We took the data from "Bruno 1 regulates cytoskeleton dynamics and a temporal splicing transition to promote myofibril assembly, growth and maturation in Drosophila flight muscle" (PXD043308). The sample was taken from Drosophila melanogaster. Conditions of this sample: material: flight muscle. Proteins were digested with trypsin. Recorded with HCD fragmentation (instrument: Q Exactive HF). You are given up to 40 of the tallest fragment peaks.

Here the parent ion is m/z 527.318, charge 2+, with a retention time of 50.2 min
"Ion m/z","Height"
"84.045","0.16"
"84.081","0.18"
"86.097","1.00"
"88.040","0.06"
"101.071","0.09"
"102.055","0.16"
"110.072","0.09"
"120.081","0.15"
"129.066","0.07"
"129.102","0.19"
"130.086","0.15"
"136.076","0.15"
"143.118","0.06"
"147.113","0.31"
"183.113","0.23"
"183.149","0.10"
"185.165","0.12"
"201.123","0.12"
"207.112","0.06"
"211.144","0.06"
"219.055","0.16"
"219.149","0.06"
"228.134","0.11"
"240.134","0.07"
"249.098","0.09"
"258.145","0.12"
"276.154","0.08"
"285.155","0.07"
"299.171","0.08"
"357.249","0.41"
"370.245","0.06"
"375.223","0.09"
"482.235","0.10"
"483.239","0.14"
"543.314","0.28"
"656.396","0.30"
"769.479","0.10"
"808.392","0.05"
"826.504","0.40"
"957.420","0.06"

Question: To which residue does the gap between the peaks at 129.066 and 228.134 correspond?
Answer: gap=99.068; residue=valine (V); residue mass=99.068

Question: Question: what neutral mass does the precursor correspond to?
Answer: 1052.621 Da, from (m/z − 1.00728) × 2.

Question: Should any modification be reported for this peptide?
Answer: Negative.

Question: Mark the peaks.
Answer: 147.113: y1, 357.249: y3, 543.314: y5, 656.396: y6, 769.479: y7, 826.504: y8, 129.066: b2, 228.134: b3, 285.155: b4, 129.102: y1-H2O, 130.086: y1-NH3, 101.071: a2, 183.149: int PI-CO, 211.144: int PI, 84.045: E-H2O immonium, 84.081: K-NH3 immonium, 86.097: L/I immonium, 102.055: E immonium

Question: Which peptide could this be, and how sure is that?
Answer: GAVGLLGEPIK
Match probability: 99%